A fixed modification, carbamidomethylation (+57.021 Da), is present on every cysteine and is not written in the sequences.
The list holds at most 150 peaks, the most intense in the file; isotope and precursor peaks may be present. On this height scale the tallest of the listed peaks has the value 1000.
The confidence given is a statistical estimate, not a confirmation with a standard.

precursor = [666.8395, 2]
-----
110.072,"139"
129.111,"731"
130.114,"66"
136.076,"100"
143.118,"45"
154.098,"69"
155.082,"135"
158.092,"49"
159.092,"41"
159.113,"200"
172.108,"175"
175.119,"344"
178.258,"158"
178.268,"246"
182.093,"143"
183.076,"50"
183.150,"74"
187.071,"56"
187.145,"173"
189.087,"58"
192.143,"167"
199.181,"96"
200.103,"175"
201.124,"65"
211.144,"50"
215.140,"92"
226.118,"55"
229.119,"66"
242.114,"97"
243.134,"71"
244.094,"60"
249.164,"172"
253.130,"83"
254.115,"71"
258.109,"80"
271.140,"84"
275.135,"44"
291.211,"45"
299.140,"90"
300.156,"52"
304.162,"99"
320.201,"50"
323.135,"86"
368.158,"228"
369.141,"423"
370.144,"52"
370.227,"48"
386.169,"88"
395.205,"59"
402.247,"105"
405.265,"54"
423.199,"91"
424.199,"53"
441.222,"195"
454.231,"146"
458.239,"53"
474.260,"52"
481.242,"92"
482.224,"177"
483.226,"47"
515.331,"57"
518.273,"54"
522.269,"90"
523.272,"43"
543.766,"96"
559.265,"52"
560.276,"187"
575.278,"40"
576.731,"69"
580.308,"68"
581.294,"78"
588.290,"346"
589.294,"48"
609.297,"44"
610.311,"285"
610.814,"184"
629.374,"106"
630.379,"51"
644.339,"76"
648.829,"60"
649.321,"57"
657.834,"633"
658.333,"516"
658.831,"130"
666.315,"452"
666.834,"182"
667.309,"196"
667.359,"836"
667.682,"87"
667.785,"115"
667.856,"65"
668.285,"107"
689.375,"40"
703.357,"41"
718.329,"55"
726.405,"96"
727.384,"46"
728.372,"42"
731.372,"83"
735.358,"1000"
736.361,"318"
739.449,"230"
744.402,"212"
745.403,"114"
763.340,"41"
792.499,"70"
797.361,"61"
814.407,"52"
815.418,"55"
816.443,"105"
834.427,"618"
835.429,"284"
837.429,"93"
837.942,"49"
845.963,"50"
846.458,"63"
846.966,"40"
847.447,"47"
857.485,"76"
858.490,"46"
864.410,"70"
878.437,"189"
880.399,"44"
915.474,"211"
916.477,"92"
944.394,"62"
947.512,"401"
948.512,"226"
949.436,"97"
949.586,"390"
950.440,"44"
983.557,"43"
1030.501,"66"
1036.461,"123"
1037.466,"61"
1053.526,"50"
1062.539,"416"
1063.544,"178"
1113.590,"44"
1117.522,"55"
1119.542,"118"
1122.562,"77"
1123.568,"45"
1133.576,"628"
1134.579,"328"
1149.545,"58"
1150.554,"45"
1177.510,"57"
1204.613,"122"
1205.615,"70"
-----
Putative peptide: QAADLVFFHER
Estimated confidence: 0.99
Modified residues: none; Molecular formula: C61H89N17O17; Monoisotopic mass: 1331.6622 Da; Intensity explained: 46%; Bonds covered: 10 of 10; Protein: Cation transport ATPase protein (fixIf, Q2JYE6); Residues: 663-673; Species: Rhizobium etli; Observed mass: 1331.664 Da; Residues whose order the peaks leave open: none
Explained peaks:
| m/z | ion |
|---|---|
| 735.358 | y5 |
| 657.834 | parent-H2O++ |
| 1133.576 | y9 |
| 834.427 | y6 |
| 658.333 | parent-H2O++ isotope |
| 369.141 | b4-NH3 |
| 1062.539 | y8 |
| 947.512 | y7 |
| 588.290 | y4 |
| 175.119 | y1 |
| 1134.579 | y9 isotope |
| 736.361 | y5 isotope |
| 835.429 | y6 isotope |
| 368.158 | b4-H2O |
| 948.512 | y7 isotope |
| 441.222 | y3 |
| 1063.544 | y8 isotope |
| 482.224 | b5-NH3 |
| 200.103 | b2 |
| 172.108 | a2 |
| 182.093 | b2-H2O |
| 110.072 | imm H |
| 658.831 | parent-H2O++ 2nd isotope |
| 1204.613 | y10 |
| 304.162 | y2 |
| 481.242 | b5-H2O |
| 386.169 | b4 |
| 271.140 | b3 |
| 253.130 | b3-H2O |
| 258.109 | internal AAD |
| 581.294 | b6-NH3 |
| 254.115 | b3-NH3 |
| 1205.615 | y10 isotope |
| 580.308 | b6-H2O |
| 229.119 | internal DL |
| 201.124 | internal DL-CO |
| 187.071 | internal AD |
| 718.329 | y5-NH3 |
| 300.156 | internal ADL |
| 370.144 | b4-NH3 isotope |
| 474.260 | y7++ |
| 183.076 | b2-NH3 |
| 158.092 | y1-NH3 |
| 589.294 | y4 isotope |
| 483.226 | b5-NH3 isotope |
| 727.384 | b7-H2O |

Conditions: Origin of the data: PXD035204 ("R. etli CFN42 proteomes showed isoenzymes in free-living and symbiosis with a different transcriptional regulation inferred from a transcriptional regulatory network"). The material is from Rhizobium etli CFN 42. Sample details: strain: CFN42; material: free-living cells; setting: free-living culture; time: 6 h growth; medium: minimal medium with ammonium chloride and succinate. Digest: trypsin. Instrument = LTQ; fragmentation = HCD.